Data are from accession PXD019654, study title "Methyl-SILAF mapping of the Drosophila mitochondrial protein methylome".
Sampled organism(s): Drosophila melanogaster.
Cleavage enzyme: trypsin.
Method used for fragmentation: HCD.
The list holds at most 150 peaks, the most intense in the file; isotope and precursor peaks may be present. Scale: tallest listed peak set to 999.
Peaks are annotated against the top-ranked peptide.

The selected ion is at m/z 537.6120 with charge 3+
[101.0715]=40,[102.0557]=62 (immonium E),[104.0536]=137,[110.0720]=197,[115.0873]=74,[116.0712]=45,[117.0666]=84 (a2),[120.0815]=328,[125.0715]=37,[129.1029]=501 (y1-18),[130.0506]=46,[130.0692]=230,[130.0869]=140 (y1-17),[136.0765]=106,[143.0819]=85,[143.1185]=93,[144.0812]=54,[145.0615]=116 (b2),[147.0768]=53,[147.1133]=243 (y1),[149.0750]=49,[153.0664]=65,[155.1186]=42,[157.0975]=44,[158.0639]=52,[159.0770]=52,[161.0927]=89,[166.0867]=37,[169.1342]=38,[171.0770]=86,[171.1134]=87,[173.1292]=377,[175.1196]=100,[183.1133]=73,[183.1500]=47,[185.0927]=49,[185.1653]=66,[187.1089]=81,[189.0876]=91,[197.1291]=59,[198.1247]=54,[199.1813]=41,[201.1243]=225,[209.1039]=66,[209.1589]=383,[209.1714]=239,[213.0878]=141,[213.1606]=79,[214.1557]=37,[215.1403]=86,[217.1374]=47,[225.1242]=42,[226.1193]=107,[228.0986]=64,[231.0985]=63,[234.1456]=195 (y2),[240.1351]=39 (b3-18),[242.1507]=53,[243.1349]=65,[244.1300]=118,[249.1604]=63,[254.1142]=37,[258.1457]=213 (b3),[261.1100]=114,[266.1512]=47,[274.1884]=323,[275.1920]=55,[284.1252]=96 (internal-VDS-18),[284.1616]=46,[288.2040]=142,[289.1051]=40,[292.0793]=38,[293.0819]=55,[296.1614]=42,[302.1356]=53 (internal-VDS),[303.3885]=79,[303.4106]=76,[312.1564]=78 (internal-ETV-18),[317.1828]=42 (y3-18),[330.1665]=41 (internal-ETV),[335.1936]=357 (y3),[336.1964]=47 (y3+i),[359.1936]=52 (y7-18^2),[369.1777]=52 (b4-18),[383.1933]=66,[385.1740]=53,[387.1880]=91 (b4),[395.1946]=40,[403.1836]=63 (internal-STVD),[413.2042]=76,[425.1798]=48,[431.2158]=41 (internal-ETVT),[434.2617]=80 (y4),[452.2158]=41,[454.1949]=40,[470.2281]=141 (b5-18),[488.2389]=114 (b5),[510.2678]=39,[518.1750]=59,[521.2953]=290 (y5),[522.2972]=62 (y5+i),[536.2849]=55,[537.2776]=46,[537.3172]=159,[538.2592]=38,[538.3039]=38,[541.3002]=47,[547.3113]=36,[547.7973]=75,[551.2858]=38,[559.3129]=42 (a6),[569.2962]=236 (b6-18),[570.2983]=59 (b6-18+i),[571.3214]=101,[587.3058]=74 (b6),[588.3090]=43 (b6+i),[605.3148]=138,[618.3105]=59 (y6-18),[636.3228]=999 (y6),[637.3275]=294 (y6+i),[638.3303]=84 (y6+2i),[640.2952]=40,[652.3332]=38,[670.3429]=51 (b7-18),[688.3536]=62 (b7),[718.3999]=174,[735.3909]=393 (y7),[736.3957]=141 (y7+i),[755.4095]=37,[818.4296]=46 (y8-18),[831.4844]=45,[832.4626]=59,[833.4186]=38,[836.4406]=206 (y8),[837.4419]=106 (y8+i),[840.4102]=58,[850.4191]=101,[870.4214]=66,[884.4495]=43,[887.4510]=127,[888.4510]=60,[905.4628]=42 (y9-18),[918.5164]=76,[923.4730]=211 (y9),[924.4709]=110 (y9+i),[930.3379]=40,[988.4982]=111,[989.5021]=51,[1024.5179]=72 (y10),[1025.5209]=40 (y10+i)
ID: SGIETVTSTVDSVTSK (very strong, 99%)
Modifications: none
Elemental formula: C66H115N17O29
Monoisotopic mass: 1609.8047 Da
Mass error: +5.9 ppm
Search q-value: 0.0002
Species: Drosophila melanogaster
Residues the ladder does not order: S1-G2